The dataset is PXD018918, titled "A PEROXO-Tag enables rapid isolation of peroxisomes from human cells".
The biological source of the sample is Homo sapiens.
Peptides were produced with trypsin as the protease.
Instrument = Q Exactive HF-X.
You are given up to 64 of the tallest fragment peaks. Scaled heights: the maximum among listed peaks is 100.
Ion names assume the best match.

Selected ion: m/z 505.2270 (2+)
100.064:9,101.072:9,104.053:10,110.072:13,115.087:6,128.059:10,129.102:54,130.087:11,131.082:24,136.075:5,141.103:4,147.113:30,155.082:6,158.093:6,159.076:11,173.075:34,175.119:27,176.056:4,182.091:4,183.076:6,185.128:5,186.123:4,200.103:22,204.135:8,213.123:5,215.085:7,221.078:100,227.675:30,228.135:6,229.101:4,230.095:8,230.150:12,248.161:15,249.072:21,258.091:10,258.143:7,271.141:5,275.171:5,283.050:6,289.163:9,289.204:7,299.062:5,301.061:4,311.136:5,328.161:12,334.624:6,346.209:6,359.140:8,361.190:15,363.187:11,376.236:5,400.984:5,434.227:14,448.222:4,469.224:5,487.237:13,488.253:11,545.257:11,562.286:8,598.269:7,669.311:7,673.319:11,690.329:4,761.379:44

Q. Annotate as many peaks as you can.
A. 147.113 = y_1 | 363.187 = y_3 | 434.227 = y_4 | 562.286 = y_5 | 761.379 = y_7 | 249.072 = b_2 | 129.102 = y_1-H2O | 130.087 = y_1-NH3 | 258.143 = y_2-H2O | 545.257 = y_5-NH3 | 673.319 = y_6-NH3 | 221.078 = a_2 | 328.161 = int. AQQ | 101.072 = imm Q

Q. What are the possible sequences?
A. C(mmts)VAQQASEK [0.99]

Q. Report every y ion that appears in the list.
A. y1, y3, y4, y5 and y7.

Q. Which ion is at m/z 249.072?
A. That peak, m/z 249.072, is b_2: the first 2 residues (CV), charge 1+.

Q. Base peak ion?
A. The ion a_2 gives the peak at m/z 221.078; it corresponds to the first 2 residues (CV), charge 1+, minus CO.

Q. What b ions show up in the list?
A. b2.